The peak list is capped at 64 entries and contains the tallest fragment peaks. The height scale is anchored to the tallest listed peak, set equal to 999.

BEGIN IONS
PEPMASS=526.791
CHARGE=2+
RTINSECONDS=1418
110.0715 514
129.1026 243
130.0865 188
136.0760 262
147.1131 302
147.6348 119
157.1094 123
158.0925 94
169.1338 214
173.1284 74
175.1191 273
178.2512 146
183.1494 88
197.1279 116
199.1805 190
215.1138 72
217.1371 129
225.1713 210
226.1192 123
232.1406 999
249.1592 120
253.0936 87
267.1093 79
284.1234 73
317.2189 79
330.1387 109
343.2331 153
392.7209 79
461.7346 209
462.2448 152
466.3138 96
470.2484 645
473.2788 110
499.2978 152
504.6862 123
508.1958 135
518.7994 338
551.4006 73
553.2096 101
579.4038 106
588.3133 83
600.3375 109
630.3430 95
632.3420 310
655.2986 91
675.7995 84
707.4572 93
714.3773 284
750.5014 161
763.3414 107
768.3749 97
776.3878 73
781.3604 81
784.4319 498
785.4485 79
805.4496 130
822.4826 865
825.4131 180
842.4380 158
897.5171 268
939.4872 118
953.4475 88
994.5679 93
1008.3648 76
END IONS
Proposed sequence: LPQNGPEGLK
Conf.: firm
Formula: C46H77N13O15 | Monoisotopic mass: 1051.5662 Da | Explained intensity: 23% | Bonds covered: 6 of 9 | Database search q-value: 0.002
Explained peaks: y1-H2O 129.1026 | y1-NH3 130.0865 | y1 147.1131 | a2 183.1494 | internal-GPE 284.1234 | y3 317.2189 | y9-NH3++ 461.7346 | y9++ 470.2484 | y6 600.3375 | y7 714.3773 | y8-NH3 825.4131 | y8 842.4380 | y9 939.4872
Probably co-isolated: RLPVIQDGR [z=2] - y1 175.1191 | y2 232.1406 | b4 466.3138 | y5 588.3133 | b6 707.4572 | y7 784.4319 | b7 822.4826 | y8 897.5171

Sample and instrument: Sample origin: Moorella thermoacetica ATCC 39073. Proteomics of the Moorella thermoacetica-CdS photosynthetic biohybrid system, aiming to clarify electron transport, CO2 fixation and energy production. Conditions of this sample: strain: ATCC 39073. The sample was digested using trypsin. For these measurements the instrument was Orbitrap Fusion Lumos and fragmentation was done by HCD.